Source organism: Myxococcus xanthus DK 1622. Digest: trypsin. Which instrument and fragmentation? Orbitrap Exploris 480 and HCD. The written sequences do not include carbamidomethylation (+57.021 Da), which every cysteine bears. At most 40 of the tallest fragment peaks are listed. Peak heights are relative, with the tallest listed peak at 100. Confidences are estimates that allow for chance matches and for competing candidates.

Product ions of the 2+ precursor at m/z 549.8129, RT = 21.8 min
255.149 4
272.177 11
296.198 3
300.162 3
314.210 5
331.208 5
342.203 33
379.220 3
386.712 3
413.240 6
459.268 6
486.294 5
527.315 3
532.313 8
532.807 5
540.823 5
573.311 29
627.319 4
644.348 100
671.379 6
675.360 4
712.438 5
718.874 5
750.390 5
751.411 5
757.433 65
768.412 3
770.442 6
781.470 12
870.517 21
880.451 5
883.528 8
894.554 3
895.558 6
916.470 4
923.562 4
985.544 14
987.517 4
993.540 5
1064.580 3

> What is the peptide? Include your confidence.
* LDIIANQVGR, 0.90

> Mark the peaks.
a3 at 314.210 | y3 at 331.208 | b3 at 342.203 | y7(2+) at 379.220 | int(DIIA) at 413.240 | y4 at 459.268 | y5 at 573.311 | y6-17 at 627.319 | y6 at 644.348 | y7 at 757.433 | y8 at 870.517 | y9 at 985.544

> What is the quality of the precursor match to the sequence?
Referenced to the computed m/z of 549.8169, the error is -7.3 ppm.